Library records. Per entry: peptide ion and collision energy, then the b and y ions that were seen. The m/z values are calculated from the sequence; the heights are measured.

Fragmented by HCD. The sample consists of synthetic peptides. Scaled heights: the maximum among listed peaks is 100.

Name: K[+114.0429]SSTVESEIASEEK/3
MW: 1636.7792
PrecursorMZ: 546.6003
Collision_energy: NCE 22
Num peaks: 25
147.113 4 y1
276.155 7 y2
282.137 1 y5^2
309.166 1 b5^2
338.679 12 y6^2
373.688 10 b6^2
403.201 2 y7^2
405.198 5 y3
417.209 8 b3
446.717 13 y8^2
481.725 19 b8^2
492.230 40 y4
511.238 3 y9^2
518.257 18 b4
538.267 17 b9^2
563.267 100 y5
573.786 7 b10^2
617.325 39 b5
676.351 66 y6
746.368 33 b6
805.394 17 y7
833.400 11 b7
892.426 35 y8
962.443 50 b8
1021.468 10 y9

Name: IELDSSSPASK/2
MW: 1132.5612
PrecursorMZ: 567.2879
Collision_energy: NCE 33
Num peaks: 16
147.113 10 y1
234.145 8 y2
243.134 100 b2
305.182 2 y3
356.218 2 b3
402.235 44 y4
471.245 3 b4
489.267 14 y5
558.277 5 b5
576.299 12 y6
645.309 1 b6
663.331 37 y7
778.358 47 y8
891.442 90 y9
987.463 1 b10
1020.484 24 y10

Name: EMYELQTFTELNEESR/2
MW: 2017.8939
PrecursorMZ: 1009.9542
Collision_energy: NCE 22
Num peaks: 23
261.090 8 b2
262.151 8 y2
391.194 17 y3
424.154 8 b3
520.236 8 y4
553.196 33 b4
634.279 42 y5
666.280 42 b5
747.363 38 y6
794.339 21 b6
876.406 38 y7
879.913 25 y14^2
895.387 25 b7
977.453 88 y8
1042.455 8 b8
1124.522 67 y9
1143.503 8 b9
1225.570 100 y10
1272.545 8 b10
1353.628 92 y11
1466.712 33 y12
1595.755 8 y13
1628.715 4 b13

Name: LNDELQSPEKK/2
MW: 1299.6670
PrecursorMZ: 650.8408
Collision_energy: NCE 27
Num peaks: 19
147.113 29 y1
228.134 50 b2
275.208 50 y2
343.161 36 b3
472.204 43 b4
479.764 14 y8^2
501.303 50 y4
537.277 43 y9^2
585.288 21 b5
588.335 79 y5
594.299 100 y10^2
713.346 14 b6
716.394 64 y6
800.378 14 b7
829.478 64 y7
958.520 43 y8
1026.474 14 b9
1073.547 93 y9
1187.590 14 y10

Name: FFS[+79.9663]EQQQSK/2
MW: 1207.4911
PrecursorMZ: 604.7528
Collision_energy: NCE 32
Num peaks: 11
147.113 35 y1
234.145 85 y2
295.144 77 b2
309.664 7 y5^2
362.203 49 y3
462.142 15 b3
490.262 63 y4
618.321 68 y5
747.363 48 y6
914.362 100 y7
1061.430 9 y8

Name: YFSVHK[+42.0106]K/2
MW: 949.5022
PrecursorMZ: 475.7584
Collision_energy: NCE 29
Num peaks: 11
147.113 8 y1
311.139 16 b2
317.218 22 y2
320.692 8 y5^2
394.227 20 y6^2
398.171 4 b3
454.277 31 y3
553.346 11 y4
640.378 100 y5
787.446 31 y6
804.404 2 b6

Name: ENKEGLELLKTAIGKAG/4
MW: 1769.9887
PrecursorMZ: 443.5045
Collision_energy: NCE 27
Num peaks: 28
147.076 9 y2
223.142 8 y5^2
244.093 1 b2
275.171 8 y3
309.184 3 y7^2
324.546 8 y10^3
332.193 68 y4
336.172 4 b6^2
373.232 38 y8^2
405.255 4 y12^3
429.774 52 y9^2
445.277 35 y5
486.316 100 y10^2
509.975 12 y15^3
516.314 19 y6
547.989 16 y16^3
550.837 100 y11^2
558.252 5 b5
607.379 4 y12^2
617.362 40 y7
635.890 4 y13^2
663.867 1 b12^2
671.336 3 b6
700.411 3 y14^2
745.457 18 y8
800.378 3 b7
858.541 5 y9
1026.547 3 b9

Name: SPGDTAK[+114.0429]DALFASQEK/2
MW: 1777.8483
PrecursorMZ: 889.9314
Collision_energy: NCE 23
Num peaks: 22
357.140 18 b4
404.214 8 y3
458.188 13 b5
491.246 32 y4
562.283 33 y5
709.352 37 y6
711.865 14 y12^2
769.378 12 y13^2
771.363 18 b7
797.889 100 y14^2
816.879 11 b15^2
822.436 7 y7
846.415 36 y15^2
886.390 17 b8
893.473 21 y8
957.427 12 b9
1008.500 36 y9
1070.511 30 b10
1217.580 16 b11
1250.638 24 y10
1288.617 17 b12
1321.675 11 y11

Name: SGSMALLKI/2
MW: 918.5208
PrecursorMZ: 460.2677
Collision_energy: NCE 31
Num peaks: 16
132.102 30 y1
145.061 48 b2
232.093 53 b3
260.197 100 y2
344.725 2 y6^2
363.133 4 b4
373.281 35 y3
394.720 4 b8^2
434.170 15 b5
486.365 21 y4
547.254 12 b6
557.402 64 y5
660.339 3 b7
688.443 24 y6
775.475 19 y7
832.496 14 y8

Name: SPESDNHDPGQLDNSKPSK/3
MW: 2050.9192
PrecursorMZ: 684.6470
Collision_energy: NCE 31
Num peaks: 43
147.113 15 y1
185.092 57 b2
234.145 17 y2
314.135 30 b3
330.687 8 y6^2
331.198 100 y3
384.151 6 b7^2
388.201 7 y7^2
401.167 5 b4
441.665 31 b8^2
444.743 10 y8^2
459.293 10 y4
508.772 3 y9^2
516.194 6 b5
518.702 7 b10^2
537.283 3 y10^2
546.325 14 y5
582.731 29 b11^2
585.809 89 y11^2
639.273 5 b12^2
643.323 9 y12^2
660.367 36 y6
696.787 6 b13^2
711.852 10 y13^2
767.295 8 b7
768.874 11 y14^2
775.394 67 y7
797.324 3 b15^2
826.387 9 y15^2
869.903 47 y16^2
882.322 65 b8
888.479 51 y8
909.898 2 b17^2
934.424 33 y17^2
982.951 3 y18^2
1016.537 8 y9
1036.397 12 b10
1073.559 11 y10
1164.455 16 b11
1170.611 54 y11
1277.539 2 b12
1285.638 6 y12
1392.566 4 b13